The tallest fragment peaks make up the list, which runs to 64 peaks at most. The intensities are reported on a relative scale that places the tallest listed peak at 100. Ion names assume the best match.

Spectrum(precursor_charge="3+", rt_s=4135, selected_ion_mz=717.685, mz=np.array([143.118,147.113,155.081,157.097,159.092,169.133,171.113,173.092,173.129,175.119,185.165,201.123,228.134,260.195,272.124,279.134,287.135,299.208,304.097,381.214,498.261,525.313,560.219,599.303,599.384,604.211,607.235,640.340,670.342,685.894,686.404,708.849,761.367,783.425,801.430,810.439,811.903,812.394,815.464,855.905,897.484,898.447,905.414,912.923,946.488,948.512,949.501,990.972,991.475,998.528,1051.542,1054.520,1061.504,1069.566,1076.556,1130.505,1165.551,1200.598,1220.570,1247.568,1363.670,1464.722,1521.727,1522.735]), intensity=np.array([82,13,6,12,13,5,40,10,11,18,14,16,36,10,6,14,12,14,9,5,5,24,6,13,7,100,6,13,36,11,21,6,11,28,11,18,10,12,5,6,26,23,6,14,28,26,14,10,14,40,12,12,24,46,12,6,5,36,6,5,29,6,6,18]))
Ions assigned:
a(2) 143.118
y(1) 147.113
int AT-H2O 155.081
int VG 157.097
b(2) 171.113
int AT 173.092
b(3) 228.134
y(2) 260.195
int GVD 272.124
y(4) 525.313
y(5) 640.340
y(14)++ 761.367
y(7) 810.439
y(15)++ 811.903
y(8) 897.484
y(17)++ 912.923
y(19)++ 990.972
y(19)++ M+1 991.475
y(9) 998.528
y(10)-H2O 1051.542
y(10) 1069.566
y(11) 1200.598
y(12) 1363.670
y(13) 1464.722
y(14) 1521.727
What it could be: {"AVGVDSTGTYMATSGLDHQLK": "99%"}
PTMs: none | Chemical formula: C91H147N25O33S | Theoretical neutral mass: 2150.0314 Da | Bonds covered: 16 of 20 | Protein: WD repeat domain 46 (Wdr46, A0A8J8XQ12) | Residues the ladder does not order: A1-V2, D5-S6, G15-L16, H18-Q19
Another precursor seems to contribute: MGDADYLATWHR (2+), giving y(1) 175.119, b(3) 304.097, y(4) 599.303, y(5) 670.342, y(6) 783.425, y(7) 946.488

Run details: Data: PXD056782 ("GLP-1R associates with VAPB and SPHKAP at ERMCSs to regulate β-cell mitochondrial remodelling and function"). Biological source: Rattus norvegicus. Sample conditions: material: beta cell line (insulinoma cells); extract: anti-FLAG co-immunoprecipitate, on-bead tryptic digest. The enzyme used for digestion was trypsin. For these measurements the instrument was Q Exactive and fragmentation was done by HCD.